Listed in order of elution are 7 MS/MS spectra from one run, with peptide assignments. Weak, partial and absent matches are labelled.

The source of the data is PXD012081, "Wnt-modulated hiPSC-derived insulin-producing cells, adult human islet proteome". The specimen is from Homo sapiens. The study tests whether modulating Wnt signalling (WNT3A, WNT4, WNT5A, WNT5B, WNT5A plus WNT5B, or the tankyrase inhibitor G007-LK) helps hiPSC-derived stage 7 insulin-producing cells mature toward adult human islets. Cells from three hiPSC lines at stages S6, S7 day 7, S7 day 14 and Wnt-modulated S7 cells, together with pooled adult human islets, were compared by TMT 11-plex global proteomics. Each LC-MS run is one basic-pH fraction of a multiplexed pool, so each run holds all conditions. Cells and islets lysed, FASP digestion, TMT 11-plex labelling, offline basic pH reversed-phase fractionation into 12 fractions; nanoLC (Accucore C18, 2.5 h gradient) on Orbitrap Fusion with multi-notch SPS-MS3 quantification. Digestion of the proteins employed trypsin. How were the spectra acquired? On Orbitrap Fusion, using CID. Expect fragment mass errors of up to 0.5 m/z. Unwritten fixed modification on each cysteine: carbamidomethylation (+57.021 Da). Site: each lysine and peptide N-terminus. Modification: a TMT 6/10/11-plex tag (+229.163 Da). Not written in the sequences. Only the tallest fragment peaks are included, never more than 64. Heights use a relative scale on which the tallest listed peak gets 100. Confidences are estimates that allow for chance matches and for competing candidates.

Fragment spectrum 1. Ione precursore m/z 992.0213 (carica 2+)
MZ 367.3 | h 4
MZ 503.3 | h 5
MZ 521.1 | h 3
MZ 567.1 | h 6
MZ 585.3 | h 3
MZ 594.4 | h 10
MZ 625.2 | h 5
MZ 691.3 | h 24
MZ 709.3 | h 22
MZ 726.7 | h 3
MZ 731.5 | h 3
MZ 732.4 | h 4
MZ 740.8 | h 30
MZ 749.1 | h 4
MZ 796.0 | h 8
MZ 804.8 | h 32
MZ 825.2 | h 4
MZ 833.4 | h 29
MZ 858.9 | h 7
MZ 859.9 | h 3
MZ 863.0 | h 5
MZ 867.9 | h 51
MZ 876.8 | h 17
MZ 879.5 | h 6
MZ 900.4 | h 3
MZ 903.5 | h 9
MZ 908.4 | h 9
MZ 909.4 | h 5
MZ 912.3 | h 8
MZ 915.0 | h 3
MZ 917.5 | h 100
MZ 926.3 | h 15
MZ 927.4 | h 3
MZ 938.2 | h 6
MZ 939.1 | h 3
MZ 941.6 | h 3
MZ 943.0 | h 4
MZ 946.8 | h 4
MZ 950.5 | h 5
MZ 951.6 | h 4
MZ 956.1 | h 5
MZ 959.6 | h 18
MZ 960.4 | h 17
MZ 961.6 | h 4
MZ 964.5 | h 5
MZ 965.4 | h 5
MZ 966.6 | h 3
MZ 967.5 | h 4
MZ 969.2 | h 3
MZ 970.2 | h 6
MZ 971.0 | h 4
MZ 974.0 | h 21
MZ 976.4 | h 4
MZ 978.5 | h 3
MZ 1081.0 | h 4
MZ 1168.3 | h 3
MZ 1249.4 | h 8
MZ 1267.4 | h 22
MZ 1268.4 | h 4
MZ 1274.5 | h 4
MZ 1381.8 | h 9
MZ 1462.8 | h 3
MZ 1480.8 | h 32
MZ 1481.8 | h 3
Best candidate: HVQN(deam)GLDSSVNVQGSVL (98%)
Fragment assignments:
ion	m/z
b1	367.3
y5	503.3
y6-NH3	585.3
b3	594.4
b4-H2O	691.3
b4	709.3
b12(2+)	740.8
b13-H2O(2+)	796.0
b13(2+)	804.8
b14(2+)	833.4
b15(2+)	876.8
b6	879.5
b16-H2O(2+)	917.5
b7-H2O	976.4
b10	1267.4
b10 iso1	1268.4
y13	1274.5
b11	1381.8
b12-H2O	1462.8
b12	1480.8
b12 iso1	1481.8

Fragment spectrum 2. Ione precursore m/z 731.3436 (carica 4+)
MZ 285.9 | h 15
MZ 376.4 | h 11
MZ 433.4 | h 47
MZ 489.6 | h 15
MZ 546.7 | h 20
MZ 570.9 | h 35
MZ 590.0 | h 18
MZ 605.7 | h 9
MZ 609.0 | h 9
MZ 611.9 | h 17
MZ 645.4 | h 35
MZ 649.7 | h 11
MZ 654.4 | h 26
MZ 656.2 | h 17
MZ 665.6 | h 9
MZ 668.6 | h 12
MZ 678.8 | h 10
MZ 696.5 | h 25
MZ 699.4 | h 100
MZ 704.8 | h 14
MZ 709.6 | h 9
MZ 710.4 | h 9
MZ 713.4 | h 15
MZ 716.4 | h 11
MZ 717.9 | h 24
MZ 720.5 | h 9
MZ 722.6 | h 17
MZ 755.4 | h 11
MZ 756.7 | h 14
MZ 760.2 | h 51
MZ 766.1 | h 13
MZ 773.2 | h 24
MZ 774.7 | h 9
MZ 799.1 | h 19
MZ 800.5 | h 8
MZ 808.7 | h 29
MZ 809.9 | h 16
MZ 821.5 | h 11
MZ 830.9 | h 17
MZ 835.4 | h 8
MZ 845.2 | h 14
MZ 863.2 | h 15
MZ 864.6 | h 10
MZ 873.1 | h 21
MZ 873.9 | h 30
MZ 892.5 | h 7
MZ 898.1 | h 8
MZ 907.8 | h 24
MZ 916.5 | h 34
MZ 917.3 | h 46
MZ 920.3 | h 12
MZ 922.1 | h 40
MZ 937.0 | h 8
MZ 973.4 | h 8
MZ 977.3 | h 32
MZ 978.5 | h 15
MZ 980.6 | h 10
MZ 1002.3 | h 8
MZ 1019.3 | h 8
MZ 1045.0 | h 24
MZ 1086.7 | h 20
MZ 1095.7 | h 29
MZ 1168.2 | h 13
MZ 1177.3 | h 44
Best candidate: NWDAGFGLSGASSNPCSETYHGK, carrying a sodium ion in place of a proton (+21.982 Da) at an undetermined site (90%)
Fragment assignments:
ion	m/z
y2	433.4
b3	645.4
y20(3+)	760.2
y11(2+)	766.1
b5	773.2
y12-H2O(2+)	800.5
y14(2+)	873.1
a6	892.5
y15(2+)	917.3
b6	920.3
y16(2+)	973.4
b7	977.3
y17(2+)	1002.3
b18(2+)	1045.0
b9 or b20(2+)	1177.3

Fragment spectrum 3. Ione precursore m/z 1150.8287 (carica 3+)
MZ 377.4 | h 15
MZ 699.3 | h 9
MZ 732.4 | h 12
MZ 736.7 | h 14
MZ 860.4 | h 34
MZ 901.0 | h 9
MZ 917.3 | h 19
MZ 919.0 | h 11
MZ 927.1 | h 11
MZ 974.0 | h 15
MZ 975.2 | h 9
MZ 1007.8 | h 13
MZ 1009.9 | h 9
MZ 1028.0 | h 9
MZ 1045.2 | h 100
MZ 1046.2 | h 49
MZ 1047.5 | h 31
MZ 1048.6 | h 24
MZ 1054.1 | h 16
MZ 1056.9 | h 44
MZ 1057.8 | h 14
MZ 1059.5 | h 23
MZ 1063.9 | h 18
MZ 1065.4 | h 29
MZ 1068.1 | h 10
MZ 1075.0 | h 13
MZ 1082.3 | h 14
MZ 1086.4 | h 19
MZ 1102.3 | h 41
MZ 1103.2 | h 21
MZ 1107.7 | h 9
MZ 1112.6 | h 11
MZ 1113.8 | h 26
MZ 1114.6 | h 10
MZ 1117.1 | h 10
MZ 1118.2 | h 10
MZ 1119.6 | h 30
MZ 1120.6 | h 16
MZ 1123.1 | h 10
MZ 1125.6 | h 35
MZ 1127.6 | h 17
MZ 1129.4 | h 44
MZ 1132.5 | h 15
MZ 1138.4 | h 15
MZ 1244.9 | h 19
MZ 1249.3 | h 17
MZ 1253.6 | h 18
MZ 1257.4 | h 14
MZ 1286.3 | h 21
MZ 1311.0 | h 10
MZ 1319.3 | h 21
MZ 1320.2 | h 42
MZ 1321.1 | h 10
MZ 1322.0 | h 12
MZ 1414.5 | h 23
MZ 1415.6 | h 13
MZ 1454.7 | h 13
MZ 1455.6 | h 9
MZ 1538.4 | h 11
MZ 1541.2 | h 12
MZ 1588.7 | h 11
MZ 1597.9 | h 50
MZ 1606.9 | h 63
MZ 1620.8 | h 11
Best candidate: FPSGNQGGAGPSQGSGGGTGGSVYTEDN(deam)DDDLYG (35%); alternatively FPSGNQGGAGPSQ(deam)GSGGGTGGSVYTEDNDDDLYG (25%)
Fragment assignments (first sequence):
ion	m/z
b5	732.4
b6	860.4
b7	917.3
y8	927.1
b9	1045.2
b9 iso1	1046.2
b23-H2O(2+)	1056.9
b10	1102.3
b10 iso1	1103.2
b24-H2O(2+)	1138.4
b26-H2O(2+)	1253.6
b12	1286.3
b27-H2O(2+)	1311.0
y11	1320.2
y11 iso1	1321.1
b13	1414.5
b13 iso1	1415.6
b32(2+)	1606.9

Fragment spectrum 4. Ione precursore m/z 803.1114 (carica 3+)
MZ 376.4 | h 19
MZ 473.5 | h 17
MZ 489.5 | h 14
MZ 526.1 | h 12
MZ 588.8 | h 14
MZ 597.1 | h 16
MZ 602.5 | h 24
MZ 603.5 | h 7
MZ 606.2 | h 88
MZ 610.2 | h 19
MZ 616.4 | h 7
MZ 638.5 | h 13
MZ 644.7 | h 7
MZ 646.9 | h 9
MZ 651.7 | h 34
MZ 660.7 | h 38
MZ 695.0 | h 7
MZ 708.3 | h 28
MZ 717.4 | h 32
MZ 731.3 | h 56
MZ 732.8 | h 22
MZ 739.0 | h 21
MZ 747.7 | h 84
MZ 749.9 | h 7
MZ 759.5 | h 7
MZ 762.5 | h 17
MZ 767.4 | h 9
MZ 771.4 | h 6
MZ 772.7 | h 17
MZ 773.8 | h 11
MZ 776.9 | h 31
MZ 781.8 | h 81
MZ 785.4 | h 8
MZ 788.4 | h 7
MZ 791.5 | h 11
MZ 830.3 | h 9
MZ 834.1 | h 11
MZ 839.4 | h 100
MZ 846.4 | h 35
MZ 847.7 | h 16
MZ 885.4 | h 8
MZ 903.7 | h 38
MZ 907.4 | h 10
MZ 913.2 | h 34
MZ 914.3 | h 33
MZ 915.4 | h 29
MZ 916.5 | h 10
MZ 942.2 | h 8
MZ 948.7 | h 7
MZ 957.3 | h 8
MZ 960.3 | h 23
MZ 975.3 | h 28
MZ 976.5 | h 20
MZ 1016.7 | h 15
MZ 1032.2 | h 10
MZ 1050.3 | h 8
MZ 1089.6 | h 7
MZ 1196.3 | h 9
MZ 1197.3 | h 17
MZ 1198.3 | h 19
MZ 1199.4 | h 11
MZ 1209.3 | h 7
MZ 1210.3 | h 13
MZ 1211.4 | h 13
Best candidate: DRDVTFSPATIEN(deam)ELIK (95%)
Fragment assignments:
ion	m/z
y2	489.5
y3	602.5
y3 iso1	603.5
b9(2+)	610.2
b3	616.4
b10(2+)	660.7
b11(2+)	717.4
y4	731.3
b12(2+)	781.8
b13(2+)	839.4
y5	846.4
b14(2+)	903.7
y6-H2O	957.3
b15(2+)	960.3
y6	975.3
b16(2+)	1016.7
y16(2+)	1032.2
b7	1050.3

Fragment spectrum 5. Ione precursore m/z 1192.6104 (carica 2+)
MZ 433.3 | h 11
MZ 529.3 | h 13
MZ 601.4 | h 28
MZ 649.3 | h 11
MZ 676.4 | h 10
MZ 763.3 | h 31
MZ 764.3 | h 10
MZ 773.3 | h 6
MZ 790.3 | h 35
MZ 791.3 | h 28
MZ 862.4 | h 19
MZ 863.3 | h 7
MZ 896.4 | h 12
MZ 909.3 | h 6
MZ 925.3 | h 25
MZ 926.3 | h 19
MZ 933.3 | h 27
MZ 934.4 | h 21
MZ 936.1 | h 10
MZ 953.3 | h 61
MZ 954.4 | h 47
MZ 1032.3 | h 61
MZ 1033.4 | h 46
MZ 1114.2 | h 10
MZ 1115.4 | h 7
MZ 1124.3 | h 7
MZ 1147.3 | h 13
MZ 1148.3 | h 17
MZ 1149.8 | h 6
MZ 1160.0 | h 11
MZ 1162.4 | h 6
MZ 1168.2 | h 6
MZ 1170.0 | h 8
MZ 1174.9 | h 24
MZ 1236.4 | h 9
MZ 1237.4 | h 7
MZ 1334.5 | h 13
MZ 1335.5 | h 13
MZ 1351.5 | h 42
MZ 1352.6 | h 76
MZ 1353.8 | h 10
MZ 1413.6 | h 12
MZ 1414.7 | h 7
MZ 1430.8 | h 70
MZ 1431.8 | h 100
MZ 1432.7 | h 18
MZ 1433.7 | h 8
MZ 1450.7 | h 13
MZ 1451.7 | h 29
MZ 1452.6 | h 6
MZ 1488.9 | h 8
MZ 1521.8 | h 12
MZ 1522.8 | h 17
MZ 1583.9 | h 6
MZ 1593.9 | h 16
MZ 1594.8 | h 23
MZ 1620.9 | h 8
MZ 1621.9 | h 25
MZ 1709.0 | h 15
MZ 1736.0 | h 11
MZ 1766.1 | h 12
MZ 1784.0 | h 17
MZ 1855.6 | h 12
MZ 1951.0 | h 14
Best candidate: NGQFNYPWDVAVNSEGK selected as M+1 (90%); alternatively NGQFNYPWDVAVN(deam)SEGK (10%)
Fragment assignments (first sequence):
ion	m/z
y2	433.3
b3	529.3
y4	649.3
b4	676.4
y5	763.3
y5 iso1	764.3
b5-NH3	773.3
b5	790.3
y6	862.4
y6 iso1	863.3
a6	925.3
y7	933.3
b6	953.3
b6 iso1	954.4
y8	1032.3
y8 iso1	1033.4
y9	1147.3
b8	1236.4
b8 iso1	1237.4
b9-NH3	1334.5
b9-NH3 iso1	1335.5
b9	1351.5
y11-NH3	1413.6
y11-NH3 iso1	1414.7
y11	1430.8
b10	1450.7
b11	1521.8
b12	1620.9
b15	1951.0

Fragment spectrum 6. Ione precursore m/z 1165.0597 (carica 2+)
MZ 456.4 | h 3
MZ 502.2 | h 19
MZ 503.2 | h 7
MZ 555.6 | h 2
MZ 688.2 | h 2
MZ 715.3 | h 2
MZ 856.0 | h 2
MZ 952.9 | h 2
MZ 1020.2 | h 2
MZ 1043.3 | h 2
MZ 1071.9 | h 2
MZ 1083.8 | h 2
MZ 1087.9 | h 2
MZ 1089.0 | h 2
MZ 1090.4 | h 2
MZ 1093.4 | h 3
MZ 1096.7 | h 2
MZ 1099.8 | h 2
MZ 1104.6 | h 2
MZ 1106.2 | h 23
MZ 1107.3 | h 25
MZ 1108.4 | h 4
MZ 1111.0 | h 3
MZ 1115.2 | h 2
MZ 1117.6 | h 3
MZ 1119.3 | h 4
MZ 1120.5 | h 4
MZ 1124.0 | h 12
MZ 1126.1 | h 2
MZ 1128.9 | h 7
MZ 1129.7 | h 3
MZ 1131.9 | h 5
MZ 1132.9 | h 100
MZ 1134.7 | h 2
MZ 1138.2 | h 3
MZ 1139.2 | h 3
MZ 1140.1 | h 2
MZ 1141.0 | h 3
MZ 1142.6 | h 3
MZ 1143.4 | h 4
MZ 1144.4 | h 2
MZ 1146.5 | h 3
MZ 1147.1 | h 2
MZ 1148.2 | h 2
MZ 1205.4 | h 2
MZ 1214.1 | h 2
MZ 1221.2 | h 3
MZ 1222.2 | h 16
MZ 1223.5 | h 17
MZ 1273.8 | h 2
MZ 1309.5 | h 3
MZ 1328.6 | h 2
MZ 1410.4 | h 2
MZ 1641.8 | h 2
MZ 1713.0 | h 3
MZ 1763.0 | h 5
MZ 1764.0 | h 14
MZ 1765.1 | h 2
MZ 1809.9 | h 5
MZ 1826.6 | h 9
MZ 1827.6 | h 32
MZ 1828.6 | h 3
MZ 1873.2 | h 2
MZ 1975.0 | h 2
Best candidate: unassigned

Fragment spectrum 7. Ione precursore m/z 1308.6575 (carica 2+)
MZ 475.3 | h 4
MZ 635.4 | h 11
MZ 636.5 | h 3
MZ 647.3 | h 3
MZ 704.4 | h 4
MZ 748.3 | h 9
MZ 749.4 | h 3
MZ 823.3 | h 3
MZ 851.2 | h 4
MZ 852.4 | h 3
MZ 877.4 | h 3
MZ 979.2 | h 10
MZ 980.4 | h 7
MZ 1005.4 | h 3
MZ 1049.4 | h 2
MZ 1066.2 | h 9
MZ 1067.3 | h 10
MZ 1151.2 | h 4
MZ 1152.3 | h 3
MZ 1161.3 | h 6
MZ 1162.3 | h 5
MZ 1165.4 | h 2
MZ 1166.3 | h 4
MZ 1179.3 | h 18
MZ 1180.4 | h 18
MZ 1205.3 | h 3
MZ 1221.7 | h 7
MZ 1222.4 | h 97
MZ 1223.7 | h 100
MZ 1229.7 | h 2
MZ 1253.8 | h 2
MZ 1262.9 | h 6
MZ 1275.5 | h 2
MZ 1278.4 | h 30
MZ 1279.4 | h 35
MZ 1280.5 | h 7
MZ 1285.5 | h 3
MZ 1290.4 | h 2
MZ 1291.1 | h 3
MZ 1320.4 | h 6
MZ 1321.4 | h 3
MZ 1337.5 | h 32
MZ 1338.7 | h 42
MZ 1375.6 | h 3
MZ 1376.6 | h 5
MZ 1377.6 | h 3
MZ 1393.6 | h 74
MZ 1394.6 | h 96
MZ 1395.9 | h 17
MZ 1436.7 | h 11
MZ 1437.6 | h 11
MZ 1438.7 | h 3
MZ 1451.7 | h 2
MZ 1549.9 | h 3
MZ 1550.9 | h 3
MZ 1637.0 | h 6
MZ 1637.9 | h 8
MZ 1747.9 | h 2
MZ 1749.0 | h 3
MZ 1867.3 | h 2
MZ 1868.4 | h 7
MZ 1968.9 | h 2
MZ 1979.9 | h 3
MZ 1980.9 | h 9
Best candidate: LCGSGFQSIVN(deam)GCQEICVK selected as M+1 (90%)
Fragment assignments:
ion	m/z
y3	635.4
y3 iso1	636.5
b4	647.3
b5	704.4
y4	748.3
y4 iso1	749.4
a6	823.3
b6	851.2
y5	877.4
b7	979.2
y6	1005.4
b8-NH3	1049.4
b8	1066.2
y7	1165.4
b9	1179.3
y8	1222.4
b10	1278.4
y9-NH3	1320.4
y9-NH3 iso1	1321.4
y9	1337.5
b11-H2O	1375.6
b11-NH3	1376.6
b11-NH3 iso1	1377.6
b11	1393.6
y10	1436.7
y10 iso1	1437.6
y11	1549.9
y11 iso1	1550.9
y15	1968.9
b16	1980.9